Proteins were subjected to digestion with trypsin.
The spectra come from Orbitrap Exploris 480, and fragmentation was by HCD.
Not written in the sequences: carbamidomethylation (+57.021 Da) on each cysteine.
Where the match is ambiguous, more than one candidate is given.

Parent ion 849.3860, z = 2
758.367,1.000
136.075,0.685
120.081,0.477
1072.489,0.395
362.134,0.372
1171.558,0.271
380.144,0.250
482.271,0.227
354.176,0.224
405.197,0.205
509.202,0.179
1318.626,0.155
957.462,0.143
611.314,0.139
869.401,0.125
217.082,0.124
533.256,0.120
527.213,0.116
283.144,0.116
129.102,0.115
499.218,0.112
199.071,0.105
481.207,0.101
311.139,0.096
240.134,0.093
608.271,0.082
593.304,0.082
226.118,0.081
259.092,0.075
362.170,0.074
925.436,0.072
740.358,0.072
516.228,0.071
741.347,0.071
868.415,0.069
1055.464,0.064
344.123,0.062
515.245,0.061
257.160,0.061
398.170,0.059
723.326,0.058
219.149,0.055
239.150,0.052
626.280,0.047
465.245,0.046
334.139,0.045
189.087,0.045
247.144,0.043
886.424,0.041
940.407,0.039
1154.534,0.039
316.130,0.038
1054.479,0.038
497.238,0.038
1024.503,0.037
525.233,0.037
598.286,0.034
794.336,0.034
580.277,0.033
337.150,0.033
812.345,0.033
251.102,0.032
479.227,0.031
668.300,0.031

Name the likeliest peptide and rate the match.
ESYFVDAQPQQKEE
Confidence: almost certain, 99%

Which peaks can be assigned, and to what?
| m/z | ion |
|---|---|
| 120.081 | imm(F) |
| 136.075 | imm(Y) |
| 189.087 | a2 |
| 199.071 | b2-H2O |
| 217.082 | b2 |
| 219.149 | internal FV-CO |
| 226.118 | internal QP |
| 247.144 | internal FV |
| 251.102 | internal SY |
| 257.160 | internal QK |
| 259.092 | y2-H2O |
| 283.144 | internal YF-CO |
| 311.139 | internal YF |
| 354.176 | internal QPQ |
| 362.134 | b3-H2O |
| 362.170 | internal FVD |
| 380.144 | b3 |
| 398.170 | internal SYF |
| 405.197 | y3 |
| 482.271 | internal PQQK |
| 497.238 | internal SYFV |
| 499.218 | a4 |
| 509.202 | b4-H2O |
| 515.245 | y4-H2O |
| 516.228 | y4-NH3 |
| 525.233 | internal YFVD |
| 527.213 | b4 |
| 533.256 | y4 |
| 598.286 | a5 |
| 608.271 | b5-H2O |
| 611.314 | internal PQQKE |
| 626.280 | b5 |
| 740.358 | y6-H2O |
| 741.347 | y12++ |
| 758.367 | y6 |
| 794.336 | b7-H2O |
| 812.345 | b7 |
| 868.415 | y7-H2O |
| 869.401 | y7-NH3 |
| 886.424 | y7 |
| 940.407 | b8 |
| 957.462 | y8 |
| 1054.479 | y9-H2O |
| 1055.464 | y9-NH3 |
| 1072.489 | y9 |
| 1154.534 | y10-NH3 |
| 1171.558 | y10 |
| 1318.626 | y11 |

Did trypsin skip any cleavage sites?
1 (after K12).

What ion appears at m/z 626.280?
The peak at m/z 626.280 belongs to b5, i.e. the first 5 residues (ESYFV), charge 1+.

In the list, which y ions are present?
y3, y4, y6, y7, y8, y9, y10, y11 and y12.

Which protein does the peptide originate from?
Beta-conglycinin alpha' subunit (CG-1, P11827, Glycine max), residues 591 to 604 (not unique: other genes encoding it, 10).